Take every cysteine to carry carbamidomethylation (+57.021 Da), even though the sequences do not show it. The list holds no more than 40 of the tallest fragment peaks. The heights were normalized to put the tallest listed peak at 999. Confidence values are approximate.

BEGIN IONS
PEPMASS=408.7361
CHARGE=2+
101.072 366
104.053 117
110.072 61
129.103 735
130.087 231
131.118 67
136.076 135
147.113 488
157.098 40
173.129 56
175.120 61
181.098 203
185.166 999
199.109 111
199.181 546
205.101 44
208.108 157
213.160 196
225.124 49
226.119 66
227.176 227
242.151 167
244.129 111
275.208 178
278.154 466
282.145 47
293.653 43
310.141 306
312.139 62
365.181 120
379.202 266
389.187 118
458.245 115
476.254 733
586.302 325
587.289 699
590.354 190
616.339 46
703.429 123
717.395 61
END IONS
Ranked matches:
#1 VLQPTMK - very high
Calculated monoisotopic mass: 815.4575 Da
Mass error: +0.2 ppm
Share of listed intensity explained: 70%
Source protein: inositol-3-phosphate synthase (inl, Q1K6Y9)
Location: 176-182
Taxon: Neurospora crassa
Annotated peaks:
- y1 +K, 147.113
- y2 +M, 278.154
- y3 +T, 379.202
- y4 +P, 476.254
- y6 +LQ, 717.395
- b2 +VL, 213.160
- y1-H2O, 129.103
- y1-NH3, 130.087
- y4-H2O, 458.245
- y5-H2O, 586.302
- y5-NH3, 587.289
- y5-H2O++, 293.653
- a2, 185.166
- int(PT-H2O), 181.098
- int(PT), 199.109
- int(QP), 226.119
- int(LQ), 242.151
- immonium Q, 101.072
- immonium M, 104.053

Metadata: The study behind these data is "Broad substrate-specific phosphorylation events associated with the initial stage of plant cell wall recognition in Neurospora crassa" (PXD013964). The sample was sourced from Neurospora crassa. Sample conditions: strain: FGSC 2489; genotype: wild type; medium: Vogel's salts, pre-grown on 2% sucrose; treatment: cellobiose; dose: 0.5%; time: 2 minute. Digestion: trypsin. Analysis was carried out on Q Exactive.